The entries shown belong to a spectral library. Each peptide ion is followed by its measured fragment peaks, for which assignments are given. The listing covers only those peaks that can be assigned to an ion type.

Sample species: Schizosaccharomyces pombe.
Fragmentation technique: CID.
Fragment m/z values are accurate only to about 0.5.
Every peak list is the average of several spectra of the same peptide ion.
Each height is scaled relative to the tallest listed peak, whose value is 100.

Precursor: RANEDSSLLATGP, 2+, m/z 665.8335
(274.30 8.7%) "y3"
(327.30 8.0%) "y4-H2O"
(440.30 4.4%) "y5-H2O"
(458.40 6.6%) "y5"
(471.40 2.3%) "b4"
(493.90 11.5%) "b9 2+"
(529.30 24.5%) "b10 2+"
(579.90 24.5%) "b11 2+"
(599.40 100.0%) "b12-H2O 2+"
(608.40 11.5%) "b12 2+"
(673.40 2.3%) "b6"
(760.40 2.8%) "b7"
(845.50 5.3%) "a8"
(873.50 26.5%) "b8"
(874.50 7.2%) "b8 M+1"
(986.50 43.6%) "b9"
(987.50 16.7%) "b9 M+1"
(1057.50 39.1%) "b10"
(1058.60 14.8%) "b10 M+1"
(1140.60 2.5%) "b11-H2O"
(1158.50 40.6%) "b11"
(1159.50 20.0%) "b11 M+1"
(1215.60 21.7%) "b12"
(1216.60 9.4%) "b12 M+1"
How sure: very high, 99%

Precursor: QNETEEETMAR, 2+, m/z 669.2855
(225.10 9.1%) "b2-H2O"
(226.10 9.4%) "b2-NH3"
(246.00 36.0%) "y2"
(354.20 20.4%) "b3-H2O"
(355.20 25.5%) "b3-NH3"
(377.40 26.8%) "y3"
(445.10 6.7%) "a4"
(456.20 13.0%) "b4-NH3"
(473.20 9.3%) "b4"
(478.30 88.3%) "y4"
(479.40 13.4%) "y4 M+1"
(605.50 22.7%) "y10 2+"
(607.40 100.0%) "y5"
(608.60 13.0%) "y5 M+1"
(713.20 8.7%) "b6-H2O"
(731.20 12.2%) "b6"
(736.30 96.3%) "y6"
(737.30 17.6%) "y6 M+1"
(842.40 14.4%) "b7-H2O"
(848.40 15.2%) "y7-NH3"
(860.40 6.9%) "b7"
(865.50 58.3%) "y7"
(866.50 12.2%) "y7 M+1"
(966.50 46.9%) "y8"
(967.60 20.8%) "y8 M+1"
(1095.40 24.1%) "y9"
How sure: very high, 99%

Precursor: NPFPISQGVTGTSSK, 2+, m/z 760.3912
(341.20 10.7%) "b3-H2O"
(342.20 12.6%) "b3-NH3"
(359.10 14.9%) "b3"
(360.30 2.5%) "b3 M+1"
(422.20 1.4%) "y4"
(479.30 3.2%) "y5"
(580.30 8.8%) "y6"
(581.40 16.1%) "y12 2+"
(654.90 93.3%) "y13 2+"
(679.40 2.4%) "y7"
(703.50 10.5%) "y14 2+"
(736.40 12.5%) "y8"
(737.60 3.1%) "y8 M+1"
(751.60 18.9%) "parent-H2O 2+"
(752.10 9.7%) "parent-NH3 2+"
(940.50 3.3%) "b9"
(951.40 17.0%) "y10"
(952.50 4.0%) "y10 M+1"
(1064.50 6.3%) "y11"
(1065.40 2.5%) "y11 M+1"
(1143.60 3.5%) "y12-H2O"
(1161.50 100.0%) "y12"
(1162.60 35.7%) "y12 M+1"
(1308.70 4.4%) "y13"
(1309.80 1.5%) "y13 M+1"
How sure: very high, 99%

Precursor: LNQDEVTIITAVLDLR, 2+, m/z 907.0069
(288.30 35.3%) "y2"
(403.10 10.7%) "y3"
(516.30 21.4%) "y4"
(615.40 38.6%) "y5"
(686.30 40.5%) "y6"
(787.50 87.4%) "y7"
(1013.60 35.4%) "y9"
(1026.50 42.3%) "b9"
(1110.50 11.4%) "b10-NH3"
(1114.70 100.0%) "y10"
(1115.60 14.8%) "y10 M+1"
(1127.60 19.3%) "b10"
(1213.70 39.4%) "y11"
(1280.60 20.8%) "b12-NH3"
(1297.70 35.6%) "b12"
(1392.70 17.4%) "b13-H2O"
(1457.90 17.2%) "y13"
(1525.90 10.8%) "b14"
How sure: very high, 99%